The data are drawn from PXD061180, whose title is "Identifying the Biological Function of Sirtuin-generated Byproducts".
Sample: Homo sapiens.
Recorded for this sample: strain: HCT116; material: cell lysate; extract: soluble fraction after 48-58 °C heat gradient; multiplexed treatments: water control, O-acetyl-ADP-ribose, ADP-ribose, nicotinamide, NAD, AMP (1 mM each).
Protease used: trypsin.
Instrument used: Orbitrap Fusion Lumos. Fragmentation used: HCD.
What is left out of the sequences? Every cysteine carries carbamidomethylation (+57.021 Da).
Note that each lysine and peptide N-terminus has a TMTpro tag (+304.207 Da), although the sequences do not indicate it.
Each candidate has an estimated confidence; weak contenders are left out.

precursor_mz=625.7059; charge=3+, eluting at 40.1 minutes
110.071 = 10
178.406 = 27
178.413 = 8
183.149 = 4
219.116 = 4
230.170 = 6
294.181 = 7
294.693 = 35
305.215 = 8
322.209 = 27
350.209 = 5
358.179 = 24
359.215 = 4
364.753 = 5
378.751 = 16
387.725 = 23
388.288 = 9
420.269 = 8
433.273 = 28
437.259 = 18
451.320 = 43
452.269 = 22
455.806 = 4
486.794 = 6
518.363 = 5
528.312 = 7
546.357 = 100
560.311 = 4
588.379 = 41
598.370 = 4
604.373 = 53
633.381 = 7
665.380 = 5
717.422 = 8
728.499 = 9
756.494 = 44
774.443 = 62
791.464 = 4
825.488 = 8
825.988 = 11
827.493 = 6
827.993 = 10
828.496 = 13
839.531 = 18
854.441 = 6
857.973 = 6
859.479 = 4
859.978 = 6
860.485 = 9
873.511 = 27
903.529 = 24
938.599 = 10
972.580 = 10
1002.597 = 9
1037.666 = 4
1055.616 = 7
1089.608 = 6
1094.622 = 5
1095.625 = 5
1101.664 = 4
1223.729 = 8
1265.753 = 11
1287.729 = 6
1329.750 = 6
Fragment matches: 451.32 y(1) | 588.38 y(2) | 294.69 y(2)^2 | 717.42 y(3) | 359.22 y(3)^2 | 774.44 y(4) | 387.73 y(4)^2 | 873.51 y(5) | 437.26 y(5)^2 | 972.58 y(6) | 486.79 y(6)^2 | 560.31 y(7)^2 | 1329.75 y(9) | 665.38 y(9)^2 | 433.27 b(1) | 546.36 b(2) | 756.49 b(4) | 903.53 b(5) | 1002.60 b(6) | 1101.66 b(7) | 1287.73 b(9) | 350.21 y(3)-H2O^2 | 1055.62 y(7)-CH4SO | 528.31 y(7)-CH4SO^2 | 1265.75 y(9)-CH4SO | 633.38 y(9)-CH4SO^2 | 839.53 b(5)-CH4SO | 938.60 b(6)-CH4SO | 1037.67 b(7)-CH4SO | 1223.73 b(9)-CH4SO | 518.36 a(2) | 728.50 a(4) | 604.37 precursor-CH4SO^3 | 358.18 int PIM(ox) | 110.07 H immonium | 305.22 tag ion
Plausible peptides:
1) QLPIM(ox)VVGEHK: 0.99
Elemental formula: C72[13C]14H145N17[15N]4O22S; Precursor mass error: +0.7 ppm; Matched intensity: 73%; Cleavages seen: 9 of 10; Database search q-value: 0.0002; From protein: WD repeat-containing protein 47 (WDR47, O94967); Location: 878-888